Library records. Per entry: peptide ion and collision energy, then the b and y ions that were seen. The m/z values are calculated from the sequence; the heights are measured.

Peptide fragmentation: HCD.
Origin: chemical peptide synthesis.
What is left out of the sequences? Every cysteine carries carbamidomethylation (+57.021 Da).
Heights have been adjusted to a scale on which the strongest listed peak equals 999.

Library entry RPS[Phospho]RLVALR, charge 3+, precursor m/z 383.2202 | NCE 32
175.119 769 y1
254.161 699 b2
288.203 200 y2
289.134 60 b4 2+
359.240 999 y3
364.250 190 y6 2+
458.309 569 y4
571.393 480 y5

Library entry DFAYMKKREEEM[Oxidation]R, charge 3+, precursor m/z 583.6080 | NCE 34
175.119 184 y1
263.103 723 b2
322.154 118 y2
334.140 329 b3
433.195 53 y6 2+
497.243 118 y7 2+
520.771 39 b8 2+
561.290 223 y8 2+
626.810 473 y9 2+
649.814 26 b10 2+
708.342 736 y10 2+
714.335 53 b11 2+
743.861 999 y11 2+
817.395 26 y12 2+

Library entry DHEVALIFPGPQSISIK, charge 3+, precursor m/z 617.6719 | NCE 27
147.113 30 y1
253.093 20 b2
347.229 20 y3
382.136 40 b3
386.732 100 y7 2+
389.708 20 b7 2+
415.243 20 y8 2+
463.769 999 y9 2+
481.204 60 b4
537.303 190 y10 2+
547.345 20 y5
552.241 160 b5
665.325 500 b6
772.456 90 y7
778.409 450 b7
829.478 120 y8
925.478 120 b8
926.531 549 y9
1073.599 30 y10

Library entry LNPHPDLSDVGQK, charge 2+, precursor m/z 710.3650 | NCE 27
147.113 61 y1
228.134 91 b2
431.261 151 y4
462.246 212 b4
548.275 91 y10 2+
596.801 999 y11 2+
653.823 91 y12 2+
958.484 848 y9
989.469 121 b9
1088.537 30 b10
1095.543 61 y10
1192.596 121 y11

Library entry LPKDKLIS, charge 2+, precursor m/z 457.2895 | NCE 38
106.050 180 y1
211.144 150 b2
219.134 270 y2
291.684 290 b5 2+
332.218 40 y3
339.239 50 b3
348.226 809 b6 2+
352.221 40 y6 2+
400.747 639 y7 2+
454.266 150 b4
460.313 100 y4
575.340 230 y5
582.361 929 b5
695.445 999 b6
703.435 480 y6
800.488 230 y7

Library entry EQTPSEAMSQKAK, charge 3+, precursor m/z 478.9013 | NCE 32
147.113 80 y1
218.150 100 y2
258.108 90 b2
281.171 60 y5 2+
346.245 110 y3
346.692 60 y6 2+
359.156 20 b3
382.210 70 y7 2+
446.731 30 y8 2+
474.303 70 y4
490.247 200 y9 2+
538.774 999 y10 2+
561.336 450 y5
589.298 310 y11 2+
672.284 10 b6
692.376 280 y6
743.321 20 b7
763.413 290 y7
892.456 190 y8
979.488 320 y9
1076.541 40 y10